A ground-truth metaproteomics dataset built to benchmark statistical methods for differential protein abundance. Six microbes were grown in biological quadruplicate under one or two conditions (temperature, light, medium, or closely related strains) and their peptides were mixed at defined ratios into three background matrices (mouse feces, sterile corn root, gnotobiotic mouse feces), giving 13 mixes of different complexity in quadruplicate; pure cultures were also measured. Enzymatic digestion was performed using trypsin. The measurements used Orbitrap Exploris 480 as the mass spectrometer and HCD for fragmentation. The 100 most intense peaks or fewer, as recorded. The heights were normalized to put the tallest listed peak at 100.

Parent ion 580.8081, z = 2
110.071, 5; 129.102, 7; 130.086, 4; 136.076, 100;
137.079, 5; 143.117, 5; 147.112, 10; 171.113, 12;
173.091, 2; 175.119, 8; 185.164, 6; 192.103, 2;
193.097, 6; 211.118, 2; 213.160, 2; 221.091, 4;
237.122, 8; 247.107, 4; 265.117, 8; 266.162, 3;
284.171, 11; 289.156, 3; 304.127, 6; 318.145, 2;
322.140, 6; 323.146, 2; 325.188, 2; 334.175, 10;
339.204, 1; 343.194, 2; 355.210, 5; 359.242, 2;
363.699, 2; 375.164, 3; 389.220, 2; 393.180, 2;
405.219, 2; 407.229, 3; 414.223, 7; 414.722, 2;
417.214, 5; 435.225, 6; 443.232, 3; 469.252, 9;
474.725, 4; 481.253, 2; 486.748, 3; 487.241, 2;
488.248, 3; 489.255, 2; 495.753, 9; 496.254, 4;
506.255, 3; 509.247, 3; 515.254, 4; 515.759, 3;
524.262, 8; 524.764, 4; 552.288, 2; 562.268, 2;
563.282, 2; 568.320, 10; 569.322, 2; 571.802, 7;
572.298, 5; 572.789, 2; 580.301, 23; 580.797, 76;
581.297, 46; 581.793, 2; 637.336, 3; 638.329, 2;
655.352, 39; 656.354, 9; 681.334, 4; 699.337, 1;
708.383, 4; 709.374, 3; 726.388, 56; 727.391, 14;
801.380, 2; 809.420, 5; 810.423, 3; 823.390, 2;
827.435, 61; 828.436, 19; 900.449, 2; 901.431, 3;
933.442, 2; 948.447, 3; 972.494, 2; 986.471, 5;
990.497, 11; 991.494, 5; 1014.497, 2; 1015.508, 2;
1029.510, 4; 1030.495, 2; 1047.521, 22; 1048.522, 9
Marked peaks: 147.112 = y1+ | 284.171 = y2+ | 355.210 = y3+ | 469.252 = y4+ | 568.320 = y5+ | 655.352 = y6+ | 726.388 = y7+ | 363.699 = y7++ | 827.435 = y8+ | 414.223 = y8++ | 990.497 = y9+ | 495.753 = y9++ | 1047.521 = y10+ | 524.262 = y10++ | 171.113 = b2+ | 334.175 = b3+ | 435.225 = b4+ | 506.255 = b5+ | 1014.497 = b10+ | 129.102 = y1-H2O+ | 130.086 = y1-NH3+ | 266.162 = y2-H2O+ | 637.336 = y6-H2O+ | 638.329 = y6-NH3+ | 708.383 = y7-H2O+ | 809.420 = y8-H2O+ | 405.219 = y8-H2O++ | 972.494 = y9-H2O+ | 486.748 = y9-H2O++ | 487.241 = y9-NH3++ | 1029.510 = y10-H2O+ | 1030.495 = y10-NH3+ | 515.254 = y10-H2O++ | 417.214 = b4-H2O+ | 488.248 = b5-H2O+ | 143.117 = a2+ | 407.229 = a4+ | 571.802 = parent-H2O++ | 173.091 = int TA | 193.097 = int GY-CO | 221.091 = int GY | 237.122 = int YT-CO | 247.107 = int YT-H2O | 265.117 = int YT | 304.127 = int GYT-H2O | 322.140 = int GYT | 323.146 = int NAH | 393.180 = int GYTA | 110.071 = imm. H | 136.076 = imm. Y | 137.079 = imm. Y iso1 | 414.722 = y8++ iso1 | 489.255 = b5-H2O+ iso1 | 496.254 = y9++ iso1 | 515.759 = y10-H2O++ iso1 | 524.764 = y10++ iso1 | 569.322 = y5+ iso1 | 572.298 = parent-H2O++ iso1 | 656.354 = y6+ iso1 | 727.391 = y7+ iso1 | 810.423 = y8-H2O+ iso1 | 828.436 = y8+ iso1 | 991.494 = y9+ iso1 | 1015.508 = b10+ iso1 | 1048.522 = y10+ iso1
Hits:
* LGYTASVNAHK (99%)
Modified residues: none; Theoretical neutral mass: 1159.5986 Da; Error: +2.6 ppm; Matched intensity: 73%; Bonds covered: 10 of 10; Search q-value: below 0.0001; Measured neutral mass: 1159.602 Da; Residues the ladder does not order: none